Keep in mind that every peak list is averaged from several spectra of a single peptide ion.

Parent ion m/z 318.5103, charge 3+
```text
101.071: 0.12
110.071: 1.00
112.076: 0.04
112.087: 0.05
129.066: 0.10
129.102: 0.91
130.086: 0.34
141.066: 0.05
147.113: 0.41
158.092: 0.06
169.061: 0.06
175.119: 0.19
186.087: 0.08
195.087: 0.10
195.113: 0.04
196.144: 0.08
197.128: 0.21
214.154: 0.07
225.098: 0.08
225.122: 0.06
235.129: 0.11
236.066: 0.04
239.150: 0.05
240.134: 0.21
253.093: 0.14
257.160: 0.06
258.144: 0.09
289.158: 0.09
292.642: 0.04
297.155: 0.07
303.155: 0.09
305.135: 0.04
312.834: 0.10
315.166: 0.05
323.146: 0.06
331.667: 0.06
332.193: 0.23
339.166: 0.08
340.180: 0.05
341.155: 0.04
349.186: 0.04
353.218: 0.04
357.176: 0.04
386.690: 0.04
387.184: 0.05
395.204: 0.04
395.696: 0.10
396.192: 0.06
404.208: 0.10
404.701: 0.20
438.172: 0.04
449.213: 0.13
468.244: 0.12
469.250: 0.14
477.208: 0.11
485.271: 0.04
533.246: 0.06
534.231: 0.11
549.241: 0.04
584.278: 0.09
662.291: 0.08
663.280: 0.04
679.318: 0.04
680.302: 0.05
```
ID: KQLDHGQK
Match probability: 99%
Close rivals: nothing close
Modified residues: none | Molecular formula: C40H68N14O13 | Monoisotopic mass: 952.5090 Da | Residues whose order the peaks leave open: K1-Q2
Peak identities:
110.071	imm(H)
129.102	y1-H2O
147.113	y1
130.086	y1-NH3
332.193	y3
240.134	b2-NH3
404.701	y7-NH3^2
469.250	y4
253.093	int DH
468.244	b4-NH3
101.071	imm(Q)
235.129	y4^2
404.208	b7^2
312.834	precursor-NH3^3
395.696	b7-NH3^2
195.087	int HG
303.155	b5-NH3^2
584.278	y5
258.144	y2-NH3
186.087	int GQ
225.098	int DH-CO
396.192	b7-NH3^2 M+1
257.160	b2
331.667	b6-NH3^2
323.146	int HGQ
158.092	int GQ-CO
315.166	y3-NH3
340.180	b6^2
239.150	b2-H2O
349.186	y6^2
395.204	b7-H2O^2
292.642	y5^2
485.271	b4
438.172	int DHGQ
353.218	b3-NH3
357.176	int QLD

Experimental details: The sample originates from Escherichia coli. MS2 fragmentation method: HCD.